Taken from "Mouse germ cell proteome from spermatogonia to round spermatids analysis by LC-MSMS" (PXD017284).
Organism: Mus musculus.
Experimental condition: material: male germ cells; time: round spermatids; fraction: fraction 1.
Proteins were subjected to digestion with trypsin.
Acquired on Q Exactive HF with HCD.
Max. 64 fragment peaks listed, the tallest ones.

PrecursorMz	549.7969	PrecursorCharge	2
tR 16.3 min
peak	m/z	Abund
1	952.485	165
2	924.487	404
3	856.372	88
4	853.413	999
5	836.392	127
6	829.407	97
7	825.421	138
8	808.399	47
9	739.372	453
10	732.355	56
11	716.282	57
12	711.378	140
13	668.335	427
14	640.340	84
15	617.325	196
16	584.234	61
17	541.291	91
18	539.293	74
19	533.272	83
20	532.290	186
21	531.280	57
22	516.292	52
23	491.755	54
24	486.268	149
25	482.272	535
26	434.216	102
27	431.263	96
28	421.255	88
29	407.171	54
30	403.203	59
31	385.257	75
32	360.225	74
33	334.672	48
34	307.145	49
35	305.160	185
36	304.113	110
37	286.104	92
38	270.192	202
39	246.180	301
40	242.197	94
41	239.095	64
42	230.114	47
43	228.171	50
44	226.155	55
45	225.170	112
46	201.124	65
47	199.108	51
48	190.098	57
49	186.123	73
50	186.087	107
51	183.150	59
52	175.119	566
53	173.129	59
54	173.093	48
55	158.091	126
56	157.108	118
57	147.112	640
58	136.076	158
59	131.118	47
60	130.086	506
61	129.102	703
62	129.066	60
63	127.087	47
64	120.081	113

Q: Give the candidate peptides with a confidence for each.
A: RIPN[+0.9840]GEANVK
Chance of being right: 99%

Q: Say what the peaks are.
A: y1-H2O at 129.102, y1-NH3 at 130.086, y1 at 147.112, AN-CO internal at 158.091, AN internal at 186.087, y2-H2O at 228.171, a2 at 242.197, y2 at 246.180, b2 at 270.192, b6²⁺ at 334.672, y3 at 360.225, y4 at 431.263, b4 at 482.272, b5 at 539.293, precursor-NH3²⁺ at 541.291, PN[+0.9840]GEAN internal at 584.234, y6 at 617.325, a6 at 640.340, b6 at 668.335, a7 at 711.378, y7 at 732.355, b7 at 739.372, a8 at 825.421, y8 at 829.407, b8-NH3 at 836.392, b8 at 853.413, y9-H2O at 924.487, b9 at 952.485

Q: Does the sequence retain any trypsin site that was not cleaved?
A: 1, located after R1.

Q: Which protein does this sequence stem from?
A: Serine/threonine-protein kinase STK11 (Stk11, Q9WTK7), residues 87 to 96.

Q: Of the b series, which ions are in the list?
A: b2, b4, b5, b6, b7, b8 and b9.